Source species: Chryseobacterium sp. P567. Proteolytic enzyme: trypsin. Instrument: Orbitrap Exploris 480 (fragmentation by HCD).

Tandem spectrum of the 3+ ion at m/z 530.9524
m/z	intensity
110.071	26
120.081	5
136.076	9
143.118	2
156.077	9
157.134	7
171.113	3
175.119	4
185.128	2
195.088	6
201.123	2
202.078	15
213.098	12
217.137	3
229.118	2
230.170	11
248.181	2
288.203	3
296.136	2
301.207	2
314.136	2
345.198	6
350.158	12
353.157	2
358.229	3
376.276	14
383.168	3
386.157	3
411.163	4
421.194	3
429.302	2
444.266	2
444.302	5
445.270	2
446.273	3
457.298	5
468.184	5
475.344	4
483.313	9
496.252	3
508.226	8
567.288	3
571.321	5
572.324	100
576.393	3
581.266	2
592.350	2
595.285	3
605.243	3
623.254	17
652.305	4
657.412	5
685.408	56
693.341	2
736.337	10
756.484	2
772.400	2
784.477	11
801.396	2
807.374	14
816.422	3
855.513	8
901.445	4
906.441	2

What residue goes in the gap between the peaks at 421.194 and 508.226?
Spacing 87.032 -> serine (S), residue mass 87.032.

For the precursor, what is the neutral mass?
By the relation M = (m/z − 1.00728) × 3, M is 1589.835 Da.

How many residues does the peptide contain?
14 amino acid residues.

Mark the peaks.
156.077 (y1+ +H), 213.098 (y2+ +G), 350.158 (y3+ +H), 421.194 (y4+ +A), 508.226 (y5+ +S), 623.254 (y6+ +D), 736.337 (y7+ +I), 807.374 (y8+ +A), 906.441 (y9+ +V), 301.207 (b1+ +[TMT6plex]-A), 358.229 (b2+ +G), 457.298 (b3+ +V), 572.324 (b4+ +D), 685.408 (b5+ +I), 784.477 (b6+ +V), 855.513 (b7+ +A), 195.088 (y2-H2O+), 605.243 (y6-H2O+), 429.302 (a3+), 657.412 (a5+), 756.484 (a6+), 143.118 (int(VA-CO)), 157.134 (int(AI-CO)), 171.113 (int(VA)), 185.128 (int(AI)), 201.123 (int(DI-CO)), 229.118 (int(DI)), 296.136 (int(SAH)), 353.157 (int(SAHG)), 411.163 (int(DSAH)), 110.071 (immonium H), 230.170 (whole tag)

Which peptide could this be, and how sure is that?
[TMT6plex]-AGVDIVAIDSAHGH (confident)

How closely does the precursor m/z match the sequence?
A theoretical m/z of 530.9528 puts the error at -0.7 ppm.

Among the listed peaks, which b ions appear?
b1, b2, b3, b4, b5, b6 and b7.